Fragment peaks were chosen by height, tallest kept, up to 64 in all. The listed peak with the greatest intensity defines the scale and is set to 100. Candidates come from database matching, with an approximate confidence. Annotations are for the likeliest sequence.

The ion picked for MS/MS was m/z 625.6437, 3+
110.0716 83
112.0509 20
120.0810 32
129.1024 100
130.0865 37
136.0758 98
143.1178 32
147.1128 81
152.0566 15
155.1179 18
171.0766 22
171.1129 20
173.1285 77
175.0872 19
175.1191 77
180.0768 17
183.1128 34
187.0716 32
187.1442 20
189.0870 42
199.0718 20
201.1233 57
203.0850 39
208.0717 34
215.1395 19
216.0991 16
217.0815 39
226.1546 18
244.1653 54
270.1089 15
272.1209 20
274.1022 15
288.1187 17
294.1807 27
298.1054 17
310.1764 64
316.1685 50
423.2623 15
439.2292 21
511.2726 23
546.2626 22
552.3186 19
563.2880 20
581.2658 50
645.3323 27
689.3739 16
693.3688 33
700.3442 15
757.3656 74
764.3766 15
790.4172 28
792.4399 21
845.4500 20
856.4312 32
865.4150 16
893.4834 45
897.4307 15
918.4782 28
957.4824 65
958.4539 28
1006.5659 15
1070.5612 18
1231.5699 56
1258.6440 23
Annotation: 147.1128 y1 +K, 244.1653 y2 +P, 563.2880 y5 +TAM[+15.9949], 700.3442 y6 +H, 757.3656 y7 +G, 856.4312 y8 +V, 957.4824 y9 +T, 1070.5612 y10 +I, 1258.6440 y12 +ST, 201.1233 b2 +LS, 129.1024 y1-H2O, 130.0865 y1-NH3, 226.1546 y2-H2O, 546.2626 y5-NH3, 693.3688 y7-CH4SO, 792.4399 y8-CH4SO, 893.4834 y9-CH4SO, 1006.5659 y10-CH4SO, 764.3766 y15-H2O++, 183.1128 b2-H2O, 173.1285 a2, 270.1089 GET-H2O internal, 274.1022 SEG internal, 288.1187 GET internal, 110.0716 H immonium
Ranked matches:
1) LSEGETSTITVGHTAM[+15.9949]PK, probability 0.99
Elemental formula: C78H131N21O30S; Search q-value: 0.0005; Order not shown by the fragments: L1-S2, E3-T6, S7-T8, T14-M16

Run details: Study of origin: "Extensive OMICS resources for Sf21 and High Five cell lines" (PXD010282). The study covers Spodoptera frugiperda and Trichoplusia ni. Digestion enzyme: trypsin. Peaks come from MaxQuant's processed lists, in which most multiply charged fragments are given as 1+.